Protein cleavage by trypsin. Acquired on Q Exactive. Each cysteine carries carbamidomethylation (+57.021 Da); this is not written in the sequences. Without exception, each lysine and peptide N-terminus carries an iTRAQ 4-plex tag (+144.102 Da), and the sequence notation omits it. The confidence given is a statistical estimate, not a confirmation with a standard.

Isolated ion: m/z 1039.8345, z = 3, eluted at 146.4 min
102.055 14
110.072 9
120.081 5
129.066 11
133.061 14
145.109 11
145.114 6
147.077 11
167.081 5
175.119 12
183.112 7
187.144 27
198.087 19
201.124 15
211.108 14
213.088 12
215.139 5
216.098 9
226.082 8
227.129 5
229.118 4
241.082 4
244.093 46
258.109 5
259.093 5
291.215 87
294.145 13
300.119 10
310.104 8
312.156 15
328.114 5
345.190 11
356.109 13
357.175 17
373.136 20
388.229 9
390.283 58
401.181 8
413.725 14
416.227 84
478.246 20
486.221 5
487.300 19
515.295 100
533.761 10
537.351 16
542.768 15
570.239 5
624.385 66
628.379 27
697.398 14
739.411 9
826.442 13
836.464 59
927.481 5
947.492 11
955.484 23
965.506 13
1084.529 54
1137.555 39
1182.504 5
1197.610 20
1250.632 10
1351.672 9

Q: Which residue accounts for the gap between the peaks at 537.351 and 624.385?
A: The gap is 87.034, which matches serine (S), residue mass 87.032.

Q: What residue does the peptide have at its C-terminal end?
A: K, that is, lysine.

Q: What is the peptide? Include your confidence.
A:
1) EAAVLS[+79.9663]EEELDQEVTIGDEPDSFVK [90%]

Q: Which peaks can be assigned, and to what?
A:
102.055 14 imm E
110.072 9 ?
120.081 5 imm F
129.066 11 ?
133.061 14 ?
145.109 11 intact tag
145.114 6 ?
147.077 11 ?
167.081 5 ?
175.119 12 ?
183.112 7 int VT-H2O
187.144 27 int TI-CO
198.087 19 ?
201.124 15 int VT
211.108 14 ?
213.088 12 int PD
215.139 5 int TI
216.098 9 int DQ-CO
226.082 8 ?
227.129 5 ?
229.118 4 int LD
241.082 4 int EE-H2O
244.093 46 int DQ
258.109 5 int QE
259.093 5 int EE
291.215 87 y1+
294.145 13 ?
300.119 10 int PDS
310.104 8 ?
312.156 15 ?
328.114 5 ?
345.190 11 b2+
356.109 13 ?
357.175 17 int LDQ
373.136 20 int DQE
388.229 9 a3+
390.283 58 y2+
401.181 8 ?
413.725 14 ?
416.227 84 b3+
478.246 20 ?
486.221 5 int ELDQ
487.300 19 a4+
515.295 100 b4+
533.761 10 ?
537.351 16 y3+
542.768 15 ?
570.239 5 ?
624.385 66 y4+
628.379 27 b5+
697.398 14 b6-H3PO4+
739.411 9 y5+
826.442 13 b7-H3PO4+
836.464 59 y6+
927.481 5 ?
947.492 11 y7-H2O+
955.484 23 b8-H3PO4+
965.506 13 y7+
1084.529 54 b9-H3PO4+
1137.555 39 y9+
1182.504 5 b9+
1197.610 20 b10-H3PO4+
1250.632 10 y10+
1351.672 9 ?

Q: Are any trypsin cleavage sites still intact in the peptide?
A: No missed sites.

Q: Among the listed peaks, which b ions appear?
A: b2, b3, b4, b5 and b9.

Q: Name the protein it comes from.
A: Actin cross-linking family 7 (Macf1, B1ARU4), residues 2963 to 2987.

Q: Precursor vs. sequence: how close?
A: Compared with the calculated m/z (1039.8263), the error amounts to +7.9 ppm.